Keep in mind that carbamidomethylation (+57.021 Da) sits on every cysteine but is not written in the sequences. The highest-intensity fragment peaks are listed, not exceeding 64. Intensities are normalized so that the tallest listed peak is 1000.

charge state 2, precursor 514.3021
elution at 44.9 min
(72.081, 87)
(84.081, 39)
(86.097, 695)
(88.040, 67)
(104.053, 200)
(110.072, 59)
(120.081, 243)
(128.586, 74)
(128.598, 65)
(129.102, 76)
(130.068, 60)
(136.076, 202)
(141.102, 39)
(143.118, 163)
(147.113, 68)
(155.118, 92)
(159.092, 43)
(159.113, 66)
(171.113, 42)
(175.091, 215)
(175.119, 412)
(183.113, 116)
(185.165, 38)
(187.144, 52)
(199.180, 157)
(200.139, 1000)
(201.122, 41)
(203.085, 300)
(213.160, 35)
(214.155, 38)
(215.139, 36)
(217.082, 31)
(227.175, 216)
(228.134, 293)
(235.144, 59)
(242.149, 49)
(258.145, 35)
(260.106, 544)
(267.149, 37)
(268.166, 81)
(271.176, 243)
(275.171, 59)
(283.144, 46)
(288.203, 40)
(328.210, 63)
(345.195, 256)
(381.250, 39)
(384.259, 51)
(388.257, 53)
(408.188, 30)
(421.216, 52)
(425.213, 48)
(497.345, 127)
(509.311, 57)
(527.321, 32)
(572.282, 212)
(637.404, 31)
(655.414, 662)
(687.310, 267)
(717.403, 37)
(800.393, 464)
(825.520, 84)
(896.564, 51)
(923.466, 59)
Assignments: y1 147.113; y2 275.171; y3 388.257; y6 655.414; y6++ 328.210; y8 825.520; y9 896.564; b2 203.085; b3 260.106; y1-H2O 129.102; y2-NH3 258.145; a2 175.091; internal-AGI 242.149; internal-GIP 268.166; internal-IPGL 381.250; internal-PGLLQ 509.311; Imm-K-NH3 84.081; Imm-L/I 86.097; Imm-M 104.053
Matches:
* MAGIPGLLQK	0.99
PTMs: none; Theoretical neutral mass: 1026.5896 Da; Precursor error: +0.1 ppm; Explained intensity: 37%; Protein's organism: Psylliodes chrysocephalus; Observed mass: 1026.590 Da
Likely also present: NIIDFYSR (2+, m/z 514.26): y1 175.119; b2 228.134; y3 425.213; y4 572.282; y5 687.310; y6 800.393

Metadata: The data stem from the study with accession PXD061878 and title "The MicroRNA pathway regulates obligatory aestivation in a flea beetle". Taxon: Psylliodes chrysocephalus. The sample: material: whole body, adult females (pool of 4). The peptides result from digestion with trypsin. The measurements used Q Exactive as the mass spectrometer and HCD for fragmentation.